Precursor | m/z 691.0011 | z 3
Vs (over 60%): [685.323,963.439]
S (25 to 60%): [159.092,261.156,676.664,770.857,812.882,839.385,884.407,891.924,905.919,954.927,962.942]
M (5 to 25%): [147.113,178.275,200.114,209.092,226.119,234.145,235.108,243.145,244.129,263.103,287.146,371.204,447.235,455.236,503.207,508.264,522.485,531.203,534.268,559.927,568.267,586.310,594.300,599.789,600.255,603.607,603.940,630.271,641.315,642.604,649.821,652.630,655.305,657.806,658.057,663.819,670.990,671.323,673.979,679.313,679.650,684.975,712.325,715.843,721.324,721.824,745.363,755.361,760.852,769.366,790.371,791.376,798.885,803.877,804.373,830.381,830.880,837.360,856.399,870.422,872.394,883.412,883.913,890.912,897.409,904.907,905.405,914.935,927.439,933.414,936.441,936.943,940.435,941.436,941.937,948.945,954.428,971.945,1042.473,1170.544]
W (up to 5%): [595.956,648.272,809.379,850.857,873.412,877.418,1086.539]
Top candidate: [+43.0058]-RSPAWNETGRQPNSWNK
Certainty: likely
Measured neutral mass: 2069.981 Da
Peak assignments:
147.113: y1
159.092: imm W
200.114: b1
226.119: int QP
243.145: y2-H2O
244.129: y2-NH3
261.156: y2
287.146: b2
447.235: y3
455.236: b4
534.268: y4
594.300: y10^2
599.789: b10^2
641.315: b5
649.821: y11-H2O^2
655.305: b11-NH3^2
663.819: b11^2
685.323: precursor-NH3^3
715.843: y12^2
745.363: y6
755.361: b6
760.852: b13-NH3^2
769.366: b13^2
803.877: b14-H2O^2
804.373: b14-NH3^2
812.882: b14^2
856.399: y7-NH3
884.407: b7
897.409: b15-NH3^2
905.919: b15^2
927.439: y16-H2O^2
936.441: y16^2
936.943: y16^2 M+1
954.428: b16-NH3^2
954.927: b16-NH3^2 M+1
962.942: b16^2
1042.473: b9
1086.539: y9

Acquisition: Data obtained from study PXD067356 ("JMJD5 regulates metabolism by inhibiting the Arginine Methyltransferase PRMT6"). Organisms in this study: Homo sapiens and Mus musculus. Proteolysis: trypsin. Note that the data were acquired on Orbitrap Fusion Lumos with HCD fragmentation.